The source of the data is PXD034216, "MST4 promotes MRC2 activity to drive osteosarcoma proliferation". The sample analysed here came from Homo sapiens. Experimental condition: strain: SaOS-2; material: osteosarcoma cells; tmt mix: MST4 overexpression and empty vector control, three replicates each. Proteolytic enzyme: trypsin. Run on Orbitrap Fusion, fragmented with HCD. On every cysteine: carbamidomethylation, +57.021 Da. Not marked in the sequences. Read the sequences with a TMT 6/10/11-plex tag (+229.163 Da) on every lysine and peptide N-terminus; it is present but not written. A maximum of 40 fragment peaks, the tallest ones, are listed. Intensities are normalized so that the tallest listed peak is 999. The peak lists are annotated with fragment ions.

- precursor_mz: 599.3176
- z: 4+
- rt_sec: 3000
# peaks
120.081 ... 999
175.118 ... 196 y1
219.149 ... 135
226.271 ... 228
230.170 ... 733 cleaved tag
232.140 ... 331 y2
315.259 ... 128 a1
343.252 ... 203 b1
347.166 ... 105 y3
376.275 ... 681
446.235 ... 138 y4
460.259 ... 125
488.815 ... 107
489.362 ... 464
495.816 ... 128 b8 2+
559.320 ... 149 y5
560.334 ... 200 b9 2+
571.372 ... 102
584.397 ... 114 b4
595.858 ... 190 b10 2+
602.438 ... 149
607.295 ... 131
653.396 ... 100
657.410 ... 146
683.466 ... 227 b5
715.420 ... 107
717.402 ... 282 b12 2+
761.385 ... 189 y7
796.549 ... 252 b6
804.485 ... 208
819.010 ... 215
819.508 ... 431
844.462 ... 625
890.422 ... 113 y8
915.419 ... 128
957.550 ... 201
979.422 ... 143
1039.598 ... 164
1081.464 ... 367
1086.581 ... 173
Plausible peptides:
#1 LGIAVIHGEAQDAESDLVDGR (near certain)
Modifications: only the fixed ones | Molecular formula: C99[13C]4H169N28[15N]O36 | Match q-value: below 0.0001 | Protein: Phosphoribosyl pyrophosphate synthase-associated protein 2 (PRPSAP2, O60256) | Organism: Homo sapiens | Precursor neutral mass: 2393.241 Da